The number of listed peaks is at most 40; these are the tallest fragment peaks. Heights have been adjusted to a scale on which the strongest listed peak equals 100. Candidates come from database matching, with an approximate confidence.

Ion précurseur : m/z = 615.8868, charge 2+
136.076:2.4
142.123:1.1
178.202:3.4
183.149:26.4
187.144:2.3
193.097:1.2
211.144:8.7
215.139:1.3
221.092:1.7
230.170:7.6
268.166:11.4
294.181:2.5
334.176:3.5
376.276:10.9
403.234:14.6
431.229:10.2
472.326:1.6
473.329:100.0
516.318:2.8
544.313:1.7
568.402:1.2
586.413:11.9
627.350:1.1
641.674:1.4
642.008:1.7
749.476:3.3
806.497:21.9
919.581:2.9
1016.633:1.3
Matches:
1. LTPIGYIPK[TMT6plex] (confidence 0.99)
Mods: a TMT 6/10/11-plex tag on K9
Formula: C57[13C]4H100N11[15N]O14
Calculated mass: 1229.7587 Da
Share of listed intensity explained: 90%
Backbone bonds with an ion: 7 of 8
Observed mass: 1229.759 Da
Peak annotations: [(376.276, "y1"), (473.329, "y2"), (586.413, "y3"), (749.476, "y4"), (806.497, "y5"), (919.581, "y6"), (1016.633, "y7"), (215.139, "b2"), (568.402, "y3-H2O"), (294.181, "b3-H2O"), (627.350, "b6-H2O"), (187.144, "a2"), (183.149, "int(PI-CO)"), (193.097, "int(GY-CO)"), (211.144, "int(PI)"), (221.092, "int(GY)"), (268.166, "int(PIG)"), (334.176, "int(IGY)"), (431.229, "int(PIGY)"), (544.313, "int(PIGYI)"), (136.076, "immonium Y"), (230.170, "cleaved tag")]

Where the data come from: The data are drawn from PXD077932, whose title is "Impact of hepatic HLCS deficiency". Organism of origin: Mus musculus. Sample conditions: run type: fraction series; material: liver; genotype: Hlcs floxed; time: 24 h fasted; tmt mix: eGFP-injected control and iCre-injected Hlcs liver knockout; fraction: 6. The proteins underwent trypsin digestion. Run on Orbitrap Fusion Lumos, fragmented with HCD.